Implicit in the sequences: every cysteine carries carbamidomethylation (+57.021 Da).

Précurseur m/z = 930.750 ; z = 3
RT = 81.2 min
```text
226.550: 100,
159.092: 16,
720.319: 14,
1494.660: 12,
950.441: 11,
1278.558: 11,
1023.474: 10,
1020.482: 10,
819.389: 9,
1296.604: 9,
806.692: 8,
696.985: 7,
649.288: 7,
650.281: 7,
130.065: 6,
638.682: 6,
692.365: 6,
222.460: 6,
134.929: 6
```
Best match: SHSAPVLDTDWSPFNDAMVASAGDDGK
Confidence: fairly confident
Also possible: none
Calculated mass: 2789.2239 Da
Matched intensity: 40%
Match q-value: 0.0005
Measured neutral mass: 2789.228 Da
Order not shown by the fragments: S1-L7, D8-D10, W11-S12, P13-A17, S21-K27
Peak labels:
649.288: y7
720.319: y8 +A
819.389: y9 +V
950.441: y10 +M
1494.660: y15
692.365: b7
1023.474: b10 +DTD
1296.604: b12 +WS
1278.558: b12-H2O
159.092: W immonium

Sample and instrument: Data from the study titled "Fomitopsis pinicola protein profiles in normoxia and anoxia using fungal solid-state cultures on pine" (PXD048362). Derived from Fomitopsis pinicola. For digestion, trypsin was used. For these measurements the instrument was Orbitrap Exploris 480.